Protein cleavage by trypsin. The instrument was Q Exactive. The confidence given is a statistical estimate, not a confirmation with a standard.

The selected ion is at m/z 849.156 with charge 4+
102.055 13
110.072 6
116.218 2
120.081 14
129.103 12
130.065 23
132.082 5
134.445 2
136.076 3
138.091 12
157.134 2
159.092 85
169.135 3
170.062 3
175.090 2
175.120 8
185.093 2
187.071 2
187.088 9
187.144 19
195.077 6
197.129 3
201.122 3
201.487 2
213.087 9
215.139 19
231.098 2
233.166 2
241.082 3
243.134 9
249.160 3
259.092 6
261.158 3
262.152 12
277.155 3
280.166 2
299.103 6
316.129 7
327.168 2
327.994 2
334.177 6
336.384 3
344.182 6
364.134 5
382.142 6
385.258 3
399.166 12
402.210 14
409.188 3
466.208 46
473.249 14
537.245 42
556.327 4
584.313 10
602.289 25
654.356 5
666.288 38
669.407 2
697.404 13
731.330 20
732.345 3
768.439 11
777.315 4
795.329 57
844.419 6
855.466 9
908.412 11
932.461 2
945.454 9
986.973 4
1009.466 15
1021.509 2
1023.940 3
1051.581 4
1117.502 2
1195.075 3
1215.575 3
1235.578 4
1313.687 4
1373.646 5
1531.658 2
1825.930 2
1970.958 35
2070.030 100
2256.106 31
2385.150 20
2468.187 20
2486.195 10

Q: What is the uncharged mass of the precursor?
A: Multiplying (m/z − 1.00728) by 4 gives a neutral mass of 3392.595 Da.

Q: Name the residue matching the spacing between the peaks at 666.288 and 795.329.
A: The two peaks differ by 129.041; this matches glutamate (E), residue mass 129.043.

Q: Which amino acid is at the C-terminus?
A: R = arginine.

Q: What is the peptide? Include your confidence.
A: YLGIHIASPVFDGAREEDVWETLEEAGM(+15.99)SR
ID confidence: high, 99%

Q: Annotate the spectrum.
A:
m/z 175.120: y1 +R
m/z 262.152: y2 +S
m/z 409.188: y3 +M(+15.99)
m/z 466.208: y4 +G
m/z 537.245: y5 +A
m/z 666.288: y6 +E
m/z 795.329: y7 +E
m/z 908.412: y8 +L
m/z 1009.466: y9 +T
m/z 277.155: b2 +YL
m/z 334.177: b3 +G
m/z 584.313: b5 +IH
m/z 697.404: b6 +I
m/z 768.439: b7 +A
m/z 855.466: b8 +S
m/z 1313.687: b12
m/z 1970.958: b18
m/z 2070.030: b19 +V
m/z 2256.106: b20 +W
m/z 2385.150: b21 +E
m/z 2486.195: b22 +T
m/z 402.210: y4-CH4SO
m/z 473.249: y5-CH4SO
m/z 602.289: y6-CH4SO
m/z 731.330: y7-CH4SO
m/z 777.315: y7-H2O
m/z 844.419: y8-CH4SO
m/z 2468.187: b22-H2O
m/z 249.160: a2
m/z 556.327: a5
m/z 669.407: a6
m/z 169.135: internal PV-CO
m/z 185.093: internal SP
m/z 187.144: internal TL-CO
m/z 197.129: internal PV
m/z 213.087: internal ET-H2O
m/z 215.139: internal TL
m/z 231.098: internal ET
m/z 241.082: internal EE-H2O
m/z 243.134: internal LE
m/z 259.092: internal EE
m/z 316.129: internal WE
m/z 344.182: internal ETL
m/z 102.055: imm E
m/z 110.072: imm H
m/z 120.081: imm F
m/z 136.076: imm Y
m/z 159.092: imm W

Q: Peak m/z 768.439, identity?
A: m/z 768.439 is identified as b7, representing the first 7 residues (YLGIHIA), charge 1+.

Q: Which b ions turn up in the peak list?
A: b2, b3, b5, b6, b7, b8, b12, b18, b19, b20, b21 and b22.

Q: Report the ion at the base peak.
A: The identity of the m/z 2070.030 peak is b19: the first 19 residues (YLGIHIASPVFDGAREEDV), charge 1+.